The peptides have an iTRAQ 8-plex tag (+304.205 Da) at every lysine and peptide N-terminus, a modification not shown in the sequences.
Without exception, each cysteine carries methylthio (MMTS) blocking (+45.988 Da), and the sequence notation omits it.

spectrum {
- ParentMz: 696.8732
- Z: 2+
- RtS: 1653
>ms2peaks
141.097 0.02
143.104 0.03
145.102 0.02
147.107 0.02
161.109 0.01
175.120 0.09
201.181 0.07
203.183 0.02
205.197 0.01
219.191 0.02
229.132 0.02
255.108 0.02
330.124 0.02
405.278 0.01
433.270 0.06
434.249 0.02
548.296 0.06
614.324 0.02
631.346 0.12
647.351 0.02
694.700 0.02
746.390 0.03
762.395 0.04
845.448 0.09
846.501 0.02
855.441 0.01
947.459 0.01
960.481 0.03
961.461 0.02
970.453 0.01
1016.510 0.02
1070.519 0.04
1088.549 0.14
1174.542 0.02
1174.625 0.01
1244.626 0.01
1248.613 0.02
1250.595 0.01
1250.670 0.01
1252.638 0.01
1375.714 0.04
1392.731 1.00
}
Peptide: QDVDNASLAR
How sure: firm
Precursor error: +0.5 ppm | Matched intensity: 69% | Cleavages seen: 6 of 9 | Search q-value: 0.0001 | From protein: Vimentin (VIM, P08670) | Order taken from the database: N5-A6, S7-A9
Peak assignments:
- 175.120: y1
- 229.132: y2-NH3
- 405.278: a1
- 433.270: b1
- 548.296: b2
- 614.324: y6-NH3
- 631.346: y6
- 746.390: y7
- 762.395: b4
- 845.448: y8
- 947.459: b6
- 960.481: y9
- 1016.510: b7-H2O
- 1392.731: prec

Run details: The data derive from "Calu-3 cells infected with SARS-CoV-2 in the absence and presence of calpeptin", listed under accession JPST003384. Species sampled: Homo sapiens. Sample details: strain: Calu-3; material: cells. The peptides result from digestion with trypsin. Mass spectrometer: TripleTOF 5600.